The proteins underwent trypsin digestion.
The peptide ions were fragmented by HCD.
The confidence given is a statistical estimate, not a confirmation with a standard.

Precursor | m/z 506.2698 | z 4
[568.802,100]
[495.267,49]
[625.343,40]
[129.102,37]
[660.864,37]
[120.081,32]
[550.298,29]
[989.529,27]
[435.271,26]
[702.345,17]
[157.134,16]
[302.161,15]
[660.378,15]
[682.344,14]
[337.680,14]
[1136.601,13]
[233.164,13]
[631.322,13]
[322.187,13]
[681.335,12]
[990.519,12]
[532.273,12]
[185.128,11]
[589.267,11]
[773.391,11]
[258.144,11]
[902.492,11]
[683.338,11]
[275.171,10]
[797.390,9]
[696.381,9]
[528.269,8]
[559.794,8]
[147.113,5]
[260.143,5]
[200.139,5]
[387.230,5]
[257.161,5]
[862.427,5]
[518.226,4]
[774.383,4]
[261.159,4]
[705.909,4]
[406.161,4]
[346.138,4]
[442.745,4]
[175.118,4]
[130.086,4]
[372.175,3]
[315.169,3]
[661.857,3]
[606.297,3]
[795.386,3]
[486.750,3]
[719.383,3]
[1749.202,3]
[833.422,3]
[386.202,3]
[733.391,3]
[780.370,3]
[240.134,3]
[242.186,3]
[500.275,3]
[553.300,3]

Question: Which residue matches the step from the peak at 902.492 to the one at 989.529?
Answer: The two peaks differ by 87.037; this matches serine (S), residue mass 87.032.

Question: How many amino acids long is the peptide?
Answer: A total of 17 residues.

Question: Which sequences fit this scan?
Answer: MKEELAALFSELKQEQK (99%)

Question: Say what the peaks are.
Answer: 147.113 y_1 +K, 275.171 y_2 +Q, 532.273 y_4 +QE, 660.378 y_5 +K, 387.230 y_6++ +L, 902.492 y_7 +E, 989.529 y_8 +S, 495.267 y_8++, 1136.601 y_9 +F, 568.802 y_9++, 625.343 y_10++ +L, 660.864 y_11++ +A, 696.381 y_12++ +A, 260.143 b_2 +MK, 518.226 b_4 +EE, 631.322 b_5 +L, 702.345 b_6 +A, 773.391 b_7 +A, 129.102 y_1-H2O, 130.086 y_1-NH3, 257.161 y_2-H2O, 258.144 y_2-NH3, 386.202 y_3-H2O, 442.745 y_7-H2O++, 486.750 y_8-NH3++, 559.794 y_9-H2O++, 157.134 internal LA-CO, 185.128 internal LA, 233.164 internal LF-CO, 242.186 internal LK, 261.159 internal LF, 372.175 internal EEL, 500.275 internal KEEL, 120.081 immonium F

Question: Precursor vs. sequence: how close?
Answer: We calculate m/z 506.2699, so the error is -0.1 ppm.